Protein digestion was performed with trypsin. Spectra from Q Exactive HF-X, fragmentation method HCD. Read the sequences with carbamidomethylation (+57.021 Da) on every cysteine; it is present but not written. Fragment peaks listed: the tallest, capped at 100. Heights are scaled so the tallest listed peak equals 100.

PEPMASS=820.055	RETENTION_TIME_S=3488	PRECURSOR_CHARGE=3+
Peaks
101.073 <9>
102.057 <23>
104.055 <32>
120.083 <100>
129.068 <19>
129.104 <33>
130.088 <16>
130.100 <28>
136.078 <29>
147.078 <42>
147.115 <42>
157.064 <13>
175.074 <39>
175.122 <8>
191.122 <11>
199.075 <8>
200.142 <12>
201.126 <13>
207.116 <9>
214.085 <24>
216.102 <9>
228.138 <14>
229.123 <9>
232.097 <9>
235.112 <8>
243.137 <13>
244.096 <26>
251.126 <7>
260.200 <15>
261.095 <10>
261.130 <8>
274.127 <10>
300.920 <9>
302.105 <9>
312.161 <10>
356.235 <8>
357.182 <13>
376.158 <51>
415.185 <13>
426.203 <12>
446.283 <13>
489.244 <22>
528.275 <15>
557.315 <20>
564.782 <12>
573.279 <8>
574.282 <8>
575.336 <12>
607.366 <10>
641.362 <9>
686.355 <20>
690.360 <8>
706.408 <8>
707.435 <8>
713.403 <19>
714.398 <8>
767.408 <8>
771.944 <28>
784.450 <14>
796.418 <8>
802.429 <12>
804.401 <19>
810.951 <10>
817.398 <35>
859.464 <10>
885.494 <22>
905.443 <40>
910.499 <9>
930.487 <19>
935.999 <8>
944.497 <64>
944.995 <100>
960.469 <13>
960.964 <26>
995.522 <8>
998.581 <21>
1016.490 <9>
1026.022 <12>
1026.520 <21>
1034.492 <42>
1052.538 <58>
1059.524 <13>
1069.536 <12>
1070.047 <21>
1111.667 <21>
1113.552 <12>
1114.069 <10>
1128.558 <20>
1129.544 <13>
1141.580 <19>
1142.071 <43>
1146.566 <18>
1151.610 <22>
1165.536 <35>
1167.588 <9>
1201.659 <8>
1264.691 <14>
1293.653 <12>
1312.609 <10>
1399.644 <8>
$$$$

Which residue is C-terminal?
Lysine (K)

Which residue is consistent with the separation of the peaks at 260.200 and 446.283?
With a residue mass of 186.079, tryptophan (W) matches the gap of 186.083.

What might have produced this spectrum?
KQVSNEMLESFMETNDEWIK
P(correct): 99%

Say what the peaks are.
147.115 y1, 260.200 y2, 446.283 y3, 690.360 y5, 804.401 y6, 905.443 y7, 1034.492 y8, 1165.536 y9, 1312.609 y10, 1399.644 y11, 356.235 b3, 557.315 b5, 686.355 b6, 817.398 b7, 930.487 b8, 1059.524 b9, 1146.566 b10, 129.104 y1-H2O, 130.088 y1-NH3, 1016.490 y8-H2O, 1128.558 b10-H2O, 1129.544 b10-NH3, 564.782 b10-H2O^2, 101.073 immonium Q, 102.057 immonium E, 104.055 immonium M, 120.083 immonium F

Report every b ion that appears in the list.
b3, b5, b6, b7, b8, b9 and b10.

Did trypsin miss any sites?
1, namely after K1.